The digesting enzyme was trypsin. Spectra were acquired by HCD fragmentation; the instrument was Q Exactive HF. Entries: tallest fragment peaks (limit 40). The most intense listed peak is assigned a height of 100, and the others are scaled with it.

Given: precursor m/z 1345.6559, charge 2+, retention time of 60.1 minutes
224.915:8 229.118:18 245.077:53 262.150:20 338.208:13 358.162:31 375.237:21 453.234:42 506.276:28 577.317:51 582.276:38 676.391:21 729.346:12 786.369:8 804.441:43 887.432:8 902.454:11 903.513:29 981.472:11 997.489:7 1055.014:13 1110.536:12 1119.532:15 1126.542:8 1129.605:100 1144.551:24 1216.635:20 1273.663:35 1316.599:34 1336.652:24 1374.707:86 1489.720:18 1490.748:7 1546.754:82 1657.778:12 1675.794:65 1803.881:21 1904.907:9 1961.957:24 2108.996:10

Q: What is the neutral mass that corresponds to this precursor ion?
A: 2689.297 Da, which is the difference m/z − 1.00728 multiplied by 2.

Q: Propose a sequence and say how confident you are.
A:
1. [-17.0265]-QIIDEFGTKEGDTGSPEVQVAMLSR	0.99

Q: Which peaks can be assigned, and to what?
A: {"y2": 262.150, "y3": 375.237, "y4": 506.276, "y5": 577.317, "y6": 676.391, "y7": 804.441, "y8": 903.513, "y10": 1129.605, "y11": 1216.635, "y12": 1273.663, "y13": 1374.707, "y14": 1489.720, "y15": 1546.754, "y16": 1675.794, "y17": 1803.881, "y17++": 902.454, "y18": 1904.907, "y19": 1961.957, "y19++": 981.472, "y20": 2108.996, "y20++": 1055.014, "y21++": 1119.532, "b3": 338.208, "b4": 453.234, "b5": 582.276, "b6": 729.346, "b7": 786.369, "b8": 887.432, "b10": 1144.551, "b12": 1316.599, "y16-H2O": 1657.778, "y21-H2O++": 1110.536, "b9-H2O": 997.489, "b10-H2O": 1126.542, "precursor-H2O++": 1336.652, "int. ID": 229.118, "int. DE": 245.077, "int. IDE": 358.162}

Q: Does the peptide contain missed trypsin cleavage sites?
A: Yes: after K9 (1 in all).

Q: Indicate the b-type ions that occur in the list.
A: b3, b4, b5, b6, b7, b8, b10 and b12.